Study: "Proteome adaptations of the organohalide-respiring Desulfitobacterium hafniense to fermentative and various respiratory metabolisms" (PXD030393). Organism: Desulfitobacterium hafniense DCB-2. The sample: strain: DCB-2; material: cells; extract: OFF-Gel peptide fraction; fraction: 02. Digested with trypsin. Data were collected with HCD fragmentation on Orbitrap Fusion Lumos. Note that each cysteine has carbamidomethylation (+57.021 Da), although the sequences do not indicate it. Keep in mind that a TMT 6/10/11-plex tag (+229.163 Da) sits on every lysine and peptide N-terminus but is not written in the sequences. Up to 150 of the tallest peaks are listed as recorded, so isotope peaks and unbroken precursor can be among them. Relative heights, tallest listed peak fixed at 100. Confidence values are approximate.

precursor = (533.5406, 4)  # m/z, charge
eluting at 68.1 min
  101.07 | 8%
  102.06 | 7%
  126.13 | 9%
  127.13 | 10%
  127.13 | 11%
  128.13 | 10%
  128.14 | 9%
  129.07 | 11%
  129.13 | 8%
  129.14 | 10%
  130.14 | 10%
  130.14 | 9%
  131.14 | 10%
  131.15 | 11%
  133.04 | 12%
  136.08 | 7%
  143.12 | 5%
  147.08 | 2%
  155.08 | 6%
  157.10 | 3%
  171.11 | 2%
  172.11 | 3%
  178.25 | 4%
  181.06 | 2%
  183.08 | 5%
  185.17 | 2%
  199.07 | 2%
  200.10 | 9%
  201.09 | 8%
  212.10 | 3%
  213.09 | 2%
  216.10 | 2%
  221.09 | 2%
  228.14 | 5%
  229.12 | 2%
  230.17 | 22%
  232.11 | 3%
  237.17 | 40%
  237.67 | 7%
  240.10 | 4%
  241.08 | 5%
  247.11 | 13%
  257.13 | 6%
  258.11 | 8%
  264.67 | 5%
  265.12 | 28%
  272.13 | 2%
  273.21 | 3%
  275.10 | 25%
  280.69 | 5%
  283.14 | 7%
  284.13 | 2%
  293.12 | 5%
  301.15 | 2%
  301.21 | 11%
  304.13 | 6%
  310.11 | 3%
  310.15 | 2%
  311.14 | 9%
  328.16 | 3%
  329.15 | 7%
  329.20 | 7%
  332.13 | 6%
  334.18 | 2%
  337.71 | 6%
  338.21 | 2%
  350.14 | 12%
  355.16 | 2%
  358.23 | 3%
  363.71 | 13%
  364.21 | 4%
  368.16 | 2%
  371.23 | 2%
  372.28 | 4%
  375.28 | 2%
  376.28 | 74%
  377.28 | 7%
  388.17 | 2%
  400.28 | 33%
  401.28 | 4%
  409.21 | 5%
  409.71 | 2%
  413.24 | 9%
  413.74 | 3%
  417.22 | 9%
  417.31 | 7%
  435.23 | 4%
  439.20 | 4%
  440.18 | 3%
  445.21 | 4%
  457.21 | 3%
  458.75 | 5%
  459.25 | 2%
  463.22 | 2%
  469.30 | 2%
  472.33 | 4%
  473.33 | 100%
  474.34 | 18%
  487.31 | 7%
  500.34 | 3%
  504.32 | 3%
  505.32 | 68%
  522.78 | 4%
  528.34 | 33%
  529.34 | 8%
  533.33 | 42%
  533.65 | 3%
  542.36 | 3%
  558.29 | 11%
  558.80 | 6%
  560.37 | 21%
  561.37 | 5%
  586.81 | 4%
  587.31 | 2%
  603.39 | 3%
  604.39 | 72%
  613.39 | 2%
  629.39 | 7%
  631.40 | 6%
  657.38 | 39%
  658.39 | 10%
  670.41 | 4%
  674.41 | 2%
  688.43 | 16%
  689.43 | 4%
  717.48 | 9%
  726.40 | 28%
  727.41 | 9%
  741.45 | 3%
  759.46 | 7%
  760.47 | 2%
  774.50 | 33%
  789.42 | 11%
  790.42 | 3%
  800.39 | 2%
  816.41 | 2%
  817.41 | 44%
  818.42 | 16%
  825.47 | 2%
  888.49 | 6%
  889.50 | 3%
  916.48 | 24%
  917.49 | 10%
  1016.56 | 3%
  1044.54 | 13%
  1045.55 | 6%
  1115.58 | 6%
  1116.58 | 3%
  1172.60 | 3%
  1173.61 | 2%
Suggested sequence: AVQECVQAGAEAGASPK (secure, 99%)
Modified residues: only the fixed ones
Error: +8.8 ppm
Backbone bonds with an ion: 15 of 16
Protein: 2-hydroxy-3-oxopropionate reductase (Dhaf_1173, B8G116)
Position in protein: 35-51
Taxon: Desulfitobacterium hafniense
Precursor neutral mass: 2130.133 Da
Residues the ladder does not order: A10-E11
Identified fragments: 376.28 y1 +K; 473.33 y2 +P; 237.17 y2(2+); 560.37 y3 +S; 280.69 y3(2+); 631.40 y4 +A; 688.43 y5 +G; 759.46 y6 +A; 301.21 b1 +A; 400.28 b2 +V; 528.34 b3 +Q; 657.38 b4 +E; 817.41 b5 +C; 916.48 b6 +V; 1044.54 b7 +Q; 1115.58 b8 +A; 1172.60 b9 +G; 542.36 y3-H2O; 613.39 y4-H2O; 670.41 y5-H2O; 741.45 y6-H2O; 371.23 y6-H2O(2+); 800.39 b5-NH3; 273.21 a1; 372.28 a2; 500.34 a3; 629.39 a4; 789.42 a5; 888.49 a6; 129.07 internal AG; 172.11 internal QA-CO; 183.08 internal AE-H2O; 200.10 internal QA; 201.09 internal AE; 216.10 internal GAS; 228.14 internal VQ; 240.10 internal QE-H2O; 257.13 internal QAG; 258.11 internal QE; 272.13 internal AEA; 328.16 internal QAGA; 329.15 internal AGAE; 388.17 internal CVQ; 101.07 Q immonium; 102.06 E immonium; 133.04 C(cam) immonium; 230.17 intact tag; 126.13 tag reporter; 127.13 tag reporter; 127.13 tag reporter; 128.13 tag reporter; 128.14 tag reporter; 129.13 tag reporter; 129.14 tag reporter; 130.14 tag reporter; 130.14 tag reporter; 131.14 tag reporter; 131.15 tag reporter; 237.67 y2(2+)+i; 377.28 y1+i; 401.28 b2+i; 474.34 y2+i; 529.34 b3+i; 561.37 y3+i; 658.39 b4+i; 689.43 y5+i; 760.47 y6+i; 790.42 a5+i; 818.42 b5+i; 889.50 a6+i; 917.49 b6+i; 1045.55 b7+i; 1116.58 b8+i; 1173.61 b9+i